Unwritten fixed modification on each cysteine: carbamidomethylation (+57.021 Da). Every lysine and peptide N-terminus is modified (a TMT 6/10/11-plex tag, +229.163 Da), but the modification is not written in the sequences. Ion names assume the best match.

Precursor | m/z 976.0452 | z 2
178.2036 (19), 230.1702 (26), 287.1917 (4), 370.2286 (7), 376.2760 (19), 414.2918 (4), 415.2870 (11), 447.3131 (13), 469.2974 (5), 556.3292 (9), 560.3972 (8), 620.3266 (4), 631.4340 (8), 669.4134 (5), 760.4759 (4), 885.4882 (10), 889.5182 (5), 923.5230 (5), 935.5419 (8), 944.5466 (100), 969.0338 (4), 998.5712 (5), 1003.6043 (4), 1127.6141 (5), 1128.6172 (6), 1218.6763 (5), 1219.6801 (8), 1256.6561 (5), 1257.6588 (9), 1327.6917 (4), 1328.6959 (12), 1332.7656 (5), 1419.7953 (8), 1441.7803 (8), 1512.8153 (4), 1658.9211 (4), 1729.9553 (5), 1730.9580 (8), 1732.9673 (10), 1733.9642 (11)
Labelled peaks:
- y1, 376.2760
- y2, 447.3131
- y3, 560.3972
- y4, 631.4340
- y5, 760.4759
- y6, 889.5182
- y9, 1218.6763
- b1, 287.1917
- b4, 620.3266
- b2-CH4SO, 370.2286
- b3-CH4SO, 469.2974
- b4-CH4SO, 556.3292
- b5-CH4SO, 669.4134
- b7-CH4SO, 885.4882
- b8-CH4SO, 998.5712
- b9-CH4SO, 1127.6141
- b10-CH4SO, 1256.6561
- b11-CH4SO, 1327.6917
- tag ion, 230.1702
- b9-CH4SO isotope, 1128.6172
Top hit: GM[+15.9949]VSLSEIEEALAK
Confidence in the match: 0.99
PTMs: oxidation on M2
Formula: C79[13C]8H149N17[15N]2O28S
Monoisotopic mass: 1950.0749 Da
Error: +0.5 ppm
Organism: Mus musculus
Observed mass: 1950.076 Da

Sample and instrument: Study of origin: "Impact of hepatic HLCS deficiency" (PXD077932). This sample is of Mus musculus origin. Proteins were cut into peptides with trypsin. Instrument used: Orbitrap Fusion Lumos. Fragmentation used: HCD.